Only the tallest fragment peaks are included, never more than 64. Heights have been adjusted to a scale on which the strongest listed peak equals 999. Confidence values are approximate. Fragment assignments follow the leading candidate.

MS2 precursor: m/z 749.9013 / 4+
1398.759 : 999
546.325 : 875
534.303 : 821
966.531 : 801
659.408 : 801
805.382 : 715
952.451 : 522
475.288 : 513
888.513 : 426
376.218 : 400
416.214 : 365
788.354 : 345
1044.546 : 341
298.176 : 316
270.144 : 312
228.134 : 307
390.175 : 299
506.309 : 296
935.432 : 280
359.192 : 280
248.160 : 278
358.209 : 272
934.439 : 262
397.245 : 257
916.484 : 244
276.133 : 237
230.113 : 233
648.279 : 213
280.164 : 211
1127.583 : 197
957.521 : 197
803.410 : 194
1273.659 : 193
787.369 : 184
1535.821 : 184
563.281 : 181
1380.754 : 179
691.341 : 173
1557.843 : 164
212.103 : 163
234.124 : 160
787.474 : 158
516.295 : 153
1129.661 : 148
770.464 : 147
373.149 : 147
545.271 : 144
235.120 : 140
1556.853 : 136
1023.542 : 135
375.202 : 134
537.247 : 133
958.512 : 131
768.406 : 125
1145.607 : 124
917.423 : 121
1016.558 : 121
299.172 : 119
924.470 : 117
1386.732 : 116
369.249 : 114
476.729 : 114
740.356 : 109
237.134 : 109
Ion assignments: y2+ +TK 248.160; y3+ +Q 376.218; y4+ +V 475.288; y5+ +A 546.325; y6+ +L 659.408; y7+ +Q 787.474; y8+ +T 888.513; y10+ +LQ 1129.661; y13+ +PGD 1398.759; y14+ +H 1535.821; y14++ 768.406; y18++ 966.531; b4+ 416.214; b5+ +F 563.281; b6+ +Q 691.341; b7+ +N 805.382; b8+ +F 952.451; y3-H2O+ 358.209; y3-NH3+ 359.192; y13-H2O+ 1380.754; y18-H2O++ 957.521; b3-H2O+ 270.144; b5-H2O+ 545.271; b7-H2O+ 787.369; b7-NH3+ 788.354; b8-H2O+ 934.439; b8-NH3+ 935.432; int QT-H2O 212.103; int VQ 228.134; int QT 230.113; int HP 235.120; int VH 237.134; int QF 276.133; int PTV-H2O 280.164; int PTV 298.176; int AVQ 299.172; int VQF 375.202; int FQN 390.175; int PTVV 397.245; int PTVVH 534.303; int FQNF 537.247
Likeliest peptide: TSVQFQNFLPTVVHPGDLQTQLAVQTK
Estimated confidence: very high
Also possible: none in contention
PTMs: none; Formula: C135H214N36O41; Theoretical neutral mass: 2995.5767 Da; Precursor error: -0.2 ppm; Backbone bonds with an ion: 16 of 26; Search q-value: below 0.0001; Protein: AP-2 complex subunit alpha-1 (Ap2a1, P17426); Neutral mass: 2995.576 Da; Residues the ladder does not order: T1-Q4, P10-V13, P15-D17, L18-Q19, T26-K27

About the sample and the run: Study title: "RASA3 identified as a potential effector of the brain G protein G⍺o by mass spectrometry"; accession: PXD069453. The sample was taken from Mus musculus. Sample conditions: material: whole brain lysate immunoprecipitate; treatment: control IgG IP; extract: gel plug in-gel tryptic digest. Proteolysis was carried out with trypsin. What were the spectra measured on? Q Exactive Plus.